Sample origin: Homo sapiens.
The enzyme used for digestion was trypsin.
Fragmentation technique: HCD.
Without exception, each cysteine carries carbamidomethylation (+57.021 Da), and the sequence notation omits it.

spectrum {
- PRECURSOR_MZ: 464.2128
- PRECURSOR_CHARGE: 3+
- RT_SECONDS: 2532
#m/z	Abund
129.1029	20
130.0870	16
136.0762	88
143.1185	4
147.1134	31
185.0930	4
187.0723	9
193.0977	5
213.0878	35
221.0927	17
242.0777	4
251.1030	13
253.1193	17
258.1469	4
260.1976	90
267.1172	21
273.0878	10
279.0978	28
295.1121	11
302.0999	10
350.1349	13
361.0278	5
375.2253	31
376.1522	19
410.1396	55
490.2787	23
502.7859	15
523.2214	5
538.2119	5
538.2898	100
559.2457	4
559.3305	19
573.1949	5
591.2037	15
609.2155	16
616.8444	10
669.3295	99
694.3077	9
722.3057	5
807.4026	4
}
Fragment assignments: y1+ +K = 147.1134; y2+ +L = 260.1976; y3+ +D = 375.2253; y4+ +Y = 538.2898; y5+ +M = 669.3295; b2+ +YG = 221.0927; b3+ +E = 350.1349; b6+ +DSG = 609.2155; b7+ +L = 722.3057; y1-H2O+ = 129.1029; y1-NH3+ = 130.0870; b6-H2O+ = 591.2037; a2+ = 193.0977; a7+ = 694.3077; internal-GE = 187.0723; internal-YD-CO = 251.1030; internal-SGL = 258.1469; internal-MY-CO = 267.1172; internal-YD = 279.0978; internal-MY = 295.1121; internal-GED = 302.0999; internal-MYD = 410.1396; internal-LMYD = 523.2214; imm Y = 136.0762
Suggested sequence: YGEDSGLMYDLK
Probability correct: 99%
Lower-ranked matches: none
PTMs: none
Monoisotopic mass: 1389.6122 Da
Precursor mass error: +3.1 ppm
Matched intensity: 79%
Cleavages seen: 8 of 11
Organism: Homo sapiens
Order not shown by the fragments: Y1-G2, D4-G6